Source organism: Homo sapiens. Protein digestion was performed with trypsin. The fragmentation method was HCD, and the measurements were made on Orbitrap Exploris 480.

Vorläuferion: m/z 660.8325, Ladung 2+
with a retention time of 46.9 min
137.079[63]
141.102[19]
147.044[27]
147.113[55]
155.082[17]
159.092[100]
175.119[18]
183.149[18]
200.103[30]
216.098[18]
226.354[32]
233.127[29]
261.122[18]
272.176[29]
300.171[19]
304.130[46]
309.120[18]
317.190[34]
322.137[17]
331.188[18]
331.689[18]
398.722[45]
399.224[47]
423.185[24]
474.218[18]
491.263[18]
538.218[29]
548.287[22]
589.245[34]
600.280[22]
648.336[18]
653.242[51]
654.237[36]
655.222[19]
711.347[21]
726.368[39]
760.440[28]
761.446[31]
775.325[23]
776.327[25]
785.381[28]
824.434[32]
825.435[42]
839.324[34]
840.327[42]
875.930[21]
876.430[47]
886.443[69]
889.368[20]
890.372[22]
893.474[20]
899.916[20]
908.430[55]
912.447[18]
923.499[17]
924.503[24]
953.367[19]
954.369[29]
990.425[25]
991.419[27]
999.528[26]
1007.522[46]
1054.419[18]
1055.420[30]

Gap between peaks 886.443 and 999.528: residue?
A residue mass of 113.084, that of leucine or isoleucine (L/I), matches the observed gap of 113.085.

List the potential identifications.
SSFITHLDWSK
Assignment confidence: 0.98

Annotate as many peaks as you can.
147.113 -> y1; 648.336 -> y5; 886.443 -> y7; 999.528 -> y8; 322.137 -> b3; 491.263 -> y8-H2O 2+; 304.130 -> b3-H2O; 159.092 -> imm(W)

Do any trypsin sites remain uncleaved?
No.

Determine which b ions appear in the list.
b3.

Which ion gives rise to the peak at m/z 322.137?
The annotation at m/z 322.137 is b3, which stands for the first 3 residues (SSF), charge 1+.